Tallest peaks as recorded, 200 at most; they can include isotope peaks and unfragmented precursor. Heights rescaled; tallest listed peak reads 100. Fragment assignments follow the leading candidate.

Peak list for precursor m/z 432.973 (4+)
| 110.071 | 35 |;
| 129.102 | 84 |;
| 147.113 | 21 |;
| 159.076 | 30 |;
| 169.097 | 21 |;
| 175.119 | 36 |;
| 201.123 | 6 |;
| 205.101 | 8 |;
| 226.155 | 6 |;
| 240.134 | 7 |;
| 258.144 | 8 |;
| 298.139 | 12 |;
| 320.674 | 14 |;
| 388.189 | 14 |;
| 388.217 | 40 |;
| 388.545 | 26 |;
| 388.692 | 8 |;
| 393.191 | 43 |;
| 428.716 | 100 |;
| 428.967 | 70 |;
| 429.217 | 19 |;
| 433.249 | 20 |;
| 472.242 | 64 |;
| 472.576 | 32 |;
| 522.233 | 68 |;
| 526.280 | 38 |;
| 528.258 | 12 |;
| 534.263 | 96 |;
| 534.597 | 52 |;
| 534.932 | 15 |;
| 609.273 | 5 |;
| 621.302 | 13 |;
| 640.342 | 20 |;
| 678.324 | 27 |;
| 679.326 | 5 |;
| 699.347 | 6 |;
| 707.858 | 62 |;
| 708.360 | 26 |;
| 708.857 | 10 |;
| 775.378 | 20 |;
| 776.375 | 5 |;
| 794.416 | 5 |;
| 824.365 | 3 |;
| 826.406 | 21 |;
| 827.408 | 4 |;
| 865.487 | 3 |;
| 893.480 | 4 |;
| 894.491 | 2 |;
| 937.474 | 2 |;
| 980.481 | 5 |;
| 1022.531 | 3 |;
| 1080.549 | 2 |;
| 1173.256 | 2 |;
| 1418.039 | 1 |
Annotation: 428.716 [precursor-NH3++++] | 534.263 [y14+++] | 428.967 [precursor-NH3++++ M+1] | 522.233 [y4] | 472.242 [y12+++] | 707.858 [y12++] | 534.597 [y14+++ M+1] | 393.191 [y3] | 526.280 [b9++] | 175.119 [y1] | 472.576 [y12+++ M+1] | 678.324 [y6] | 708.360 [y12++ M+1] | 826.406 [b7] | 169.097 [b2-NH3] | 640.342 [internal-PEREK] | 775.378 [y7] | 429.217 [precursor-NH3++++ M+2] | 534.932 [y14+++ M+2] | 388.189 [y7++] | 621.302 [y5] | 298.139 [b3-NH3] | 708.857 [y12++ M+2] | 388.692 [y7++ M+1] | 258.144 [internal-EK] | 240.134 [internal-EK-H2O] | 226.155 [internal-KP] | 699.347 [y12-NH3++] | 776.375 [y7 M+1] | 679.326 [y6 M+1] | 827.408 [b7 M+1] | 937.474 [b8-NH3]
Proposed peptide: KGEPEREKPGVESMR
Confidence in the match: confident
Modified residues: none
Calculated monoisotopic mass: 1727.8625 Da
Protein: Nck-associated protein 1 (NCKAP1, Q9Y2A7)
Protein's organism: Homo sapiens
Measured neutral mass: 1727.863 Da

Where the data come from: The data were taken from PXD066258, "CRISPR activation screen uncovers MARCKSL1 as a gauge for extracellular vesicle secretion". Material from Homo sapiens was analysed. Protease for the digest: trypsin. Fragment ions were generated by HCD.